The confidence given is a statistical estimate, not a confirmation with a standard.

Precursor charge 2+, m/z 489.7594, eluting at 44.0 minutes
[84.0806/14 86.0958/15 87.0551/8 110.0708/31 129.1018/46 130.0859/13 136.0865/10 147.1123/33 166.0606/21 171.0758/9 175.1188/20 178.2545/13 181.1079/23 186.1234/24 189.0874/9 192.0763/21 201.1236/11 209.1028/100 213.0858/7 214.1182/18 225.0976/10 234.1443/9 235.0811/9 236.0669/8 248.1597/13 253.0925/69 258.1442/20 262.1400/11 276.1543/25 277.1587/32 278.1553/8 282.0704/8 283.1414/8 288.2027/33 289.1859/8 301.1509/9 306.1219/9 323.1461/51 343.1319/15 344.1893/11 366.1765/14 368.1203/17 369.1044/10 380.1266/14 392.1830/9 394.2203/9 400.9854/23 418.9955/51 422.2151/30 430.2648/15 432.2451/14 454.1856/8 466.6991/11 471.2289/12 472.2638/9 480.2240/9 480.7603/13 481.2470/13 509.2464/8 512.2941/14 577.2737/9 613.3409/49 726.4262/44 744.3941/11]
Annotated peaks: y1 +R 175.1188; y2 +L 288.2027; y4 +SH 512.2941; y5 +T 613.3409; y6 +I 726.4262; y7^2 +H 432.2451; b2 +DH 253.0925; b3 +I 366.1765; b2-H2O 235.0811; a2 225.0976; precursor-NH3^2 481.2470; immonium L/I 86.0958; immonium H 110.0708
Match: DHITSHLR (high, 99%)
Mods: none
Chemical formula: C41H67N15O13
Calculated monoisotopic mass: 977.5043 Da
Precursor mass error: -0.0 ppm
Residues the ladder does not order: S5-H6

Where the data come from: Yeast (Saccharomyces cerevisiae) strains expressing HA-tagged Tom40 or a Tom40-18 variant were compared with a pdr5-deletion strain carrying the empty p426-ADH vector, four replicates each. The design likely probes proteins associated with the mitochondrial outer membrane translocase Tom40. The sample: organism: Saccharomyces cerevisiae. Protein digestion was performed with trypsin. For these spectra the fragmentation method was HCD.